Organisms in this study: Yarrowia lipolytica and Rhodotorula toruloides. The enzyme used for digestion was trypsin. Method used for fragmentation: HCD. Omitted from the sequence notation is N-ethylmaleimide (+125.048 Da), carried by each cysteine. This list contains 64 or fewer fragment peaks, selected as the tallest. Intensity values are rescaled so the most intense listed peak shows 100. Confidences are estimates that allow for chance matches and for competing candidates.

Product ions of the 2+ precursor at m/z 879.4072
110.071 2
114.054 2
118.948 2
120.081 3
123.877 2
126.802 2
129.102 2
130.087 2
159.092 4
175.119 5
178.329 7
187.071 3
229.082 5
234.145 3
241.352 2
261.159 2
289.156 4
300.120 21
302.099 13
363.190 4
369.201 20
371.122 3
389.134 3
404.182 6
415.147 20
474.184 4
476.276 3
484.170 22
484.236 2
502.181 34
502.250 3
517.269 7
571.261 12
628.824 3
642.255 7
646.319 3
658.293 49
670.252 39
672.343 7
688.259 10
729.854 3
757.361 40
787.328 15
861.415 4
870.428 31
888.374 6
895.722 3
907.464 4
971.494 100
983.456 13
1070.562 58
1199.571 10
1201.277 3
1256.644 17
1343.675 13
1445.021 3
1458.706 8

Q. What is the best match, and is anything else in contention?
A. [+42.0106]-ADADSWVTLVSSDGHR
Assignment confidence: 0.99
Competing matches: none

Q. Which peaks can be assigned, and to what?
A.
ion	m/z
y9	971.494
y10	1070.562
y6	658.293
y7	757.361
b6-H2O	670.252
b5	502.181
b5-H2O	484.170
b3	300.120
b4	415.147
y3	369.201
y11	1256.644
b7	787.328
b9-H2O	983.456
y12	1343.675
internal DAD	302.099
y5	571.261
b6	688.259
y13	1458.706
y12^2	672.343
b8	888.374
b2	229.082
y1	175.119
a5	474.184
Imm-W	159.092
internal DA	187.071
y13^2	729.854
y11^2	628.824
internal DADS	389.134
b1	114.054
Imm-H	110.071

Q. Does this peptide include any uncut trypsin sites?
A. None.